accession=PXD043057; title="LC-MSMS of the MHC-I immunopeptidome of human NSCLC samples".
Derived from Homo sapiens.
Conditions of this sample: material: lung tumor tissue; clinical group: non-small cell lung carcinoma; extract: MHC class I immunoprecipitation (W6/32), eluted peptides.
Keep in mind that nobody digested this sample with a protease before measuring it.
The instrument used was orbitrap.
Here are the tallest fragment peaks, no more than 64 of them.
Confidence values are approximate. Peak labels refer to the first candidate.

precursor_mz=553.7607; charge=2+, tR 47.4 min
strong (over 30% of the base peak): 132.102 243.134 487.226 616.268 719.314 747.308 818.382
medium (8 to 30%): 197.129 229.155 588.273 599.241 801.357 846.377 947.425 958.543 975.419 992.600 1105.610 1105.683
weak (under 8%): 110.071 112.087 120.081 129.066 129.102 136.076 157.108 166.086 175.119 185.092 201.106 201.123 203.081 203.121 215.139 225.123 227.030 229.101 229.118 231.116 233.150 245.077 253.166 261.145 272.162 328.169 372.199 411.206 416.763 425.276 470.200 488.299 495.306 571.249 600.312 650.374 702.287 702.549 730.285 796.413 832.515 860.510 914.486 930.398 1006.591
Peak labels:
y1 +L	132.10
y2 +E	261.15
b3 +RNT	372.20
b4 +D	487.23
b5 +E	616.27
b6 +M	747.31
b7 +V	846.38
b8 +E	975.42
y2-H2O	243.13
b4-NH3	470.20
b5-NH3	599.24
b6-NH3	730.29
a5	588.27
a6	719.31
a7	818.38
a8	947.43
int(VE-CO)	201.12
int(MV-CO)	203.12
int(VE)	229.12
int(MV)	231.12
int(DE)	245.08
immonium R-NH3	112.09
Interpretation: RNTDEMVEL (confidence 0.99)
Modified residues: none | Theoretical neutral mass: 1105.5074 Da | Share of listed intensity explained: 75% | Bond coverage: 6 of 8 | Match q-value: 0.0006 | From protein: Heterogeneous nuclear ribonucleoprotein K (HNRNPK, P61978) | Measured neutral mass: 1105.507 Da | Residues the ladder does not order: R1-T3